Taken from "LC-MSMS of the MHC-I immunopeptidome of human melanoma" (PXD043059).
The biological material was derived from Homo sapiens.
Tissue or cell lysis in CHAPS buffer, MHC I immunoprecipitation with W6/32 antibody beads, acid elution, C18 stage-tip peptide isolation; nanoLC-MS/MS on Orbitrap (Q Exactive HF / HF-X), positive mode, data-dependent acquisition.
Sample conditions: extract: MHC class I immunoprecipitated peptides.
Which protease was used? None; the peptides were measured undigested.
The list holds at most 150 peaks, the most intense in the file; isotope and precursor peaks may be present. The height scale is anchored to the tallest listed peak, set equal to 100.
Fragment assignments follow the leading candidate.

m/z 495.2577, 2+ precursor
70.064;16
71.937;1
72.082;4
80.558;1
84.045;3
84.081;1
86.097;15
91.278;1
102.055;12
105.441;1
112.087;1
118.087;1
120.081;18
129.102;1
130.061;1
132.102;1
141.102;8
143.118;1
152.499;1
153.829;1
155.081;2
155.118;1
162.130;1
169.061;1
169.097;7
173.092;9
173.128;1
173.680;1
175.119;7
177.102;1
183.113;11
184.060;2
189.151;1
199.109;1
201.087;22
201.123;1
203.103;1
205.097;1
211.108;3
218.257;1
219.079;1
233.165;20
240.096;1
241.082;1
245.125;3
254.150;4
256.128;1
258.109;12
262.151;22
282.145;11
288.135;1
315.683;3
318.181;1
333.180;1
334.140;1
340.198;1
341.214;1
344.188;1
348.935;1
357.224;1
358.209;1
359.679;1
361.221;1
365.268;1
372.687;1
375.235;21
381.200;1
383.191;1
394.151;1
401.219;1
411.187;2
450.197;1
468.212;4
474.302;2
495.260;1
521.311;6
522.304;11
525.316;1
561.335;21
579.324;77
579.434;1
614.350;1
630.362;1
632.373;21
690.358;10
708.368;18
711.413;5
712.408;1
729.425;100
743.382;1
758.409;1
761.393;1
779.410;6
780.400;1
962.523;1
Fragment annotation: 72.082 imm(V), 84.045 a1, 86.097 imm(L/I), 102.055 imm(E), 112.087 imm(R-NH3), 120.081 imm(F), 173.092 internal AE-CO, 173.128 internal IS-CO, 175.119 y1, 177.102 internal GF-CO, 183.113 a2, 201.087 internal AE, 201.123 internal IS, 205.097 internal GF, 211.108 b2, 245.125 y2-NH3, 254.150 a3, 258.109 internal AEG, 262.151 y2, 282.145 b3, 318.181 internal GFI, 334.140 internal EGF, 357.224 y3-H2O, 358.209 y3-NH3, 375.235 y3, 381.200 y7-H2O++, 383.191 a4, 411.187 b4, 450.197 b5-H2O, 468.212 b5, 495.260 p++, 522.304 y4, 579.324 y5, 690.358 y6-H2O, 708.368 y6, 761.393 y7-H2O, 779.410 y7
Proposed sequence: [-17.0265]-QVAEGFISR
Est. probability: 99%
Modifications: cyclisation to pyroglutamate on the N-terminus
Chemical formula: C44H68N12O14
Matched intensity: 57%
Cleavages seen: 7 of 8
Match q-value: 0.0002
Protein match: Macrophage-capping protein (CAPG, P40121)
Species: Homo sapiens
Observed mass: 988.501 Da
Order not shown by the fragments: Q1-V2